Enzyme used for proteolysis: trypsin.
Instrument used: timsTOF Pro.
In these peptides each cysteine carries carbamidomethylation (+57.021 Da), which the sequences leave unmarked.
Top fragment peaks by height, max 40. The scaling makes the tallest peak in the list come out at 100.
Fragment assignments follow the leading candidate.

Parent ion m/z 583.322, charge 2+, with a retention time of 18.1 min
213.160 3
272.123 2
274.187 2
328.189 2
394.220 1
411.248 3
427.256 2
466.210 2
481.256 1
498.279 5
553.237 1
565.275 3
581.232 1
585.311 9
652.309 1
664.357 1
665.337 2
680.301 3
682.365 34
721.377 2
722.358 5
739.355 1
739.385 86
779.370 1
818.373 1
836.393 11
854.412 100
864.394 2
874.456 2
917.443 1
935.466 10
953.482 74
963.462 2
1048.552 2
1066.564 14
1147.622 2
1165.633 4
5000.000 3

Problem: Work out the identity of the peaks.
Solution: y2 (274.187) | y3 (411.248) | y4 (498.279) | y5 (585.311) | y6 (682.365) | y7 (739.385) | y8 (854.412) | y9 (953.482) | y10 (1066.564) | b2 (213.160) | b4 (427.256) | y3-NH3 (394.220) | y4-NH3 (481.256) | y6-H2O (664.357) | y6-NH3 (665.337) | y7-H2O (721.377) | y7-NH3 (722.358) | y9-H2O (935.466) | y10-H2O (1048.552) | p (1165.633) | int. VDG (272.123) | int. LVD (328.189)

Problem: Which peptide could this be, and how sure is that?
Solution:
1. VLVDGPSSHVR (prob. 0.99)

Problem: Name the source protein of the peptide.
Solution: Large ribosomal subunit protein eL14 (EDS130_LOCUS17086, A0A815YCE7, Adineta ricciae), residues 36 to 46; the same sequence is also encoded elsewhere (other genes: 7).